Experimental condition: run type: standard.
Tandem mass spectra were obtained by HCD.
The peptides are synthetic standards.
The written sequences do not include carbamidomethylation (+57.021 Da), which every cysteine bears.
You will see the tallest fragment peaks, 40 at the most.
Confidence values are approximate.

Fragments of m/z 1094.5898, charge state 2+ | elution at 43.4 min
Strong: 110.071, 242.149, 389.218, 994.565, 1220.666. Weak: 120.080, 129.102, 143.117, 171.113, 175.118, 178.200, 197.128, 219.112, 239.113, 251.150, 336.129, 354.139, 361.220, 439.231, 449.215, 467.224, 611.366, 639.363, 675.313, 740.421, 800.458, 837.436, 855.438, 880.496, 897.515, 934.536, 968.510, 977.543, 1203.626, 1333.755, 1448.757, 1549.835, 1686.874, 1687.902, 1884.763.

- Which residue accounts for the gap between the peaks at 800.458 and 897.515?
  They sit 97.057 apart, and that matches proline (P) (residue mass 97.053).

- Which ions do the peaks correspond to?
  994.57 y9, 1220.67 y11, 242.15 b3, 110.07 Imm-H, 389.22 b4, 1333.76 y12, 354.14 internal-HTD, 467.22 internal-IHTD, 171.11 b2, 855.44 b8, 977.54 y9-NH3, 175.12 y1, 639.36 b6, 239.11 internal-HT, 897.52 y8, 120.08 Imm-F, 1549.84 y14, 251.15 internal-IH, 800.46 y7, 1448.76 y13, 1686.87 y15, 611.37 a6, 219.11 internal-AF, 143.12 a2, 740.42 b7, 880.50 y8-NH3, 1203.63 y11-NH3, 336.13 internal-HTD-H2O, 968.51 b9, 837.44 b8-H2O

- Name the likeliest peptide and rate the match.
  AVAFIHTDLPEPPPSLTVQR (firm)

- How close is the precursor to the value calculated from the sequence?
  Calc. m/z 1094.5917, error -1.7 ppm.

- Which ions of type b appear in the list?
  b2, b3, b4, b6, b7, b8 and b9.